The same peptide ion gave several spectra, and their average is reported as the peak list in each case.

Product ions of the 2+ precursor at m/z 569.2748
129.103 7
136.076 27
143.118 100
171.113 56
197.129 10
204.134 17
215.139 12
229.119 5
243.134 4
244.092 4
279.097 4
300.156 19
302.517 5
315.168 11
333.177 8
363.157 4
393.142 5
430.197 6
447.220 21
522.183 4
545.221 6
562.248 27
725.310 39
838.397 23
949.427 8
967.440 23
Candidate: AVELYDNEGK
Confidence: 99%
Also possible: none in contention
Mods: none | Molecular formula: C49H76N12O19 | Calculated mass: 1136.5350 Da | Share of listed intensity explained: 97% | Residues whose order the peaks leave open: A1-V2, G9-K10
Ion assignments: 204.134 [y2]; 333.177 [y3]; 447.220 [y4]; 562.248 [y5]; 725.310 [y6]; 363.157 [y6(2+)]; 838.397 [y7]; 967.440 [y8]; 171.113 [b2]; 300.156 [b3]; 129.103 [y1-18]; 315.168 [y3-18]; 430.197 [y4-17]; 545.221 [y5-17]; 949.427 [y8-18]; 143.118 [a2]; 215.139 [int EL-28]; 229.119 [int VE]; 243.134 [int EL]; 244.092 [int NE]; 279.097 [int YD]; 393.142 [int YDN]; 522.183 [int YDNE]; 136.076 [immonium Y]

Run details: The sample comes from Escherichia coli. The fragmentation method was HCD.